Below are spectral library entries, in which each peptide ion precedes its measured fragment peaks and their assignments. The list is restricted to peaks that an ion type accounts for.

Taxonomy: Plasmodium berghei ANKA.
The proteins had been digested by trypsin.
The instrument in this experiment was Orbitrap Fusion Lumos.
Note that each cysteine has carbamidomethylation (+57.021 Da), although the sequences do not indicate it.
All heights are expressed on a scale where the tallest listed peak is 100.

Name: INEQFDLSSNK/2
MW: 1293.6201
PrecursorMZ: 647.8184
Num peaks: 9
147.113 23 y1
211.108 35 b2-NH3
228.134 61 b2
435.223 39 y4
548.308 39 y5
663.336 41 y6
810.400 100 y7
1067.505 35 y9
1181.541 39 y10
Probability correct: 99%

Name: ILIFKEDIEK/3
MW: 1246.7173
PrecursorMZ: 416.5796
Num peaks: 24
120.081 38 imm. F
129.103 65 y1-H2O
130.087 17 y1-NH3
147.113 27 y1
199.181 100 a2
227.176 29 b2
233.166 30 int(IF-CO)
245.078 7 int(ED)
258.146 15 y2-H2O
261.161 7 int(IF)
276.156 11 y2
276.172 14 int(FK)
358.162 9 int(EDI)
373.174 8 int(KED)
389.241 15 y3
454.742 25 y7++
504.270 14 y4
511.283 8 y8++
520.242 11 int(FKED)
567.826 7 y9++
615.302 17 y5-H2O
633.315 51 y5
761.407 65 y6
908.475 73 y7
Probability correct: 99%

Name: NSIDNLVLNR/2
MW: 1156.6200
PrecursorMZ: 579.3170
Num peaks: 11
174.088 18 a2
175.119 15 y1
202.082 18 b2
297.156 22 b3-H2O
315.167 22 b3
402.246 33 y3
501.316 43 y4
728.445 28 y6
843.471 100 y7
956.551 34 y8
957.558 35 y8 iso1
Probability correct: 99%

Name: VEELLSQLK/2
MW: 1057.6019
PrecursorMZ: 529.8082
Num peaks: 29
102.055 10 imm. E
129.102 6 y1-H2O
130.086 4 y1-NH3
147.113 11 y1
201.124 100 a2
215.140 5 int(EL-CO)
216.099 9 int(SQ)
227.176 3 int(LL)
229.119 72 b2
241.084 4 int(EE-H2O)
243.134 9 int(EL)
259.093 7 int(EE)
260.197 12 y2
311.173 4 int(LSQ-H2O)
329.184 8 int(LSQ)
338.208 4 int(ELL-H2O)
354.167 7 int(EEL-H2O)
356.220 5 int(ELL)
358.162 23 b3
372.178 5 int(EEL)
388.258 9 y3
442.268 4 int(LLSQ)
475.290 51 y4
588.374 46 y5
701.457 36 y6
812.486 13 y7-H2O
830.499 98 y7
941.532 8 y8-H2O
959.543 35 y8
Probability correct: 99%

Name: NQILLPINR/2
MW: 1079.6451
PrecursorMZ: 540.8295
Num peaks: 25
175.119 8 y1
199.181 2 int(IL-CO)
215.114 5 a2
225.099 3 b2-H2O
226.083 28 b2-NH3
227.176 3 int(IL)
243.109 86 b2
250.154 3 y4++
272.136 4 y2-NH3
289.162 2 y2
328.199 2 a3
338.184 2 b3-H2O
339.167 12 b3-NH3
356.194 36 b3
452.252 3 b4-NH3
469.278 8 b4
482.274 12 y4-NH3
499.300 76 y4
595.357 2 y5-NH3
612.384 51 y5
708.443 2 y6-NH3
725.468 100 y6
821.525 2 y7-NH3
838.552 69 y7
949.584 3 y8-NH3
Probability correct: 99%